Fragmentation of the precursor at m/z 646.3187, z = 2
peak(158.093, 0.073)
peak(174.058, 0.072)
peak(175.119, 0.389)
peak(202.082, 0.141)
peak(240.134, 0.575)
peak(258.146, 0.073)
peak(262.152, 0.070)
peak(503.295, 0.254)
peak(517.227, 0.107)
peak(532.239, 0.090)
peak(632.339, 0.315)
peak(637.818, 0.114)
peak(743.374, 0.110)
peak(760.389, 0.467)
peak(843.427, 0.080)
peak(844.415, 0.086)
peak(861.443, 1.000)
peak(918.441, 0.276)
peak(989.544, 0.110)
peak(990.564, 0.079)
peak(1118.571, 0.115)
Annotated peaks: [(158.093, "y1-NH3"), (174.058, "b1"), (175.119, "y1"), (240.134, "internal-EK-H2O"), (258.146, "internal-EK"), (503.295, "y4"), (532.239, "b4"), (632.339, "y5"), (637.818, "p-NH3²⁺"), (743.374, "y6-NH3"), (760.389, "y6"), (843.427, "y7-H2O"), (844.415, "y7-NH3"), (861.443, "y7"), (989.544, "y8"), (1118.571, "y9")]
Call: [+42.0106]-MEKTQETVQR
Confidence: very high
Close rivals: n/a
Modified residues: acetylation on the N-terminus
Chemical formula: C52H90N16O20S
Calculated mass: 1290.6238 Da
Bonds covered: 7 of 9
Organism: Equus caballus
Neutral mass: 1290.623 Da

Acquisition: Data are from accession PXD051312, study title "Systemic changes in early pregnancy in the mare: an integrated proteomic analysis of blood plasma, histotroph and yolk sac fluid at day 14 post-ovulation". The sample derives from Equus caballus. The peptides result from digestion with trypsin. Tandem mass spectra were obtained by HCD.